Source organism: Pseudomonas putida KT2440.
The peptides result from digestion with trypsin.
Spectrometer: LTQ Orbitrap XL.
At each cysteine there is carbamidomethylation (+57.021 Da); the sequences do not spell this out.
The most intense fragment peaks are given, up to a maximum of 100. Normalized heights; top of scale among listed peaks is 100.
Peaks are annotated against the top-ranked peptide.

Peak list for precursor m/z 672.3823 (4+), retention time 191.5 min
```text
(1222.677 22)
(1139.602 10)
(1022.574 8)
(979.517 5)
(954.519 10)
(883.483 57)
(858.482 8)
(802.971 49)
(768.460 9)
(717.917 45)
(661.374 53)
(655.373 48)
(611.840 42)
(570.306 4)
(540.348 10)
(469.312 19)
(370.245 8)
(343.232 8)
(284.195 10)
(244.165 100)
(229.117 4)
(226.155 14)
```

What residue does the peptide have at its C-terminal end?
Lysine, symbol K.

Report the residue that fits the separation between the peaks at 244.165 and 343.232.
The distance between the peaks is 99.067, which fits the residue mass of valine (V), 99.068.

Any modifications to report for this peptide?
No, there is none to report.

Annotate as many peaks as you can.
244.165 y2; 343.232 y3; 1222.677 y11; 611.840 y11++; 661.374 y12++; 717.917 y13++; 802.971 y15++; 370.245 b3; 469.312 b4; 540.348 b5; 655.373 b6; 768.460 b7; 883.483 b8; 954.519 b9; 1139.602 b11; 570.306 b11++; 284.195 y5-NH3++; 858.482 y16-NH3++; 226.155 b4-H2O++; 229.117 int. DL

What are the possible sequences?
KQIVADLDAQGLLVSIDDHALKVPK
Confidence: 0.99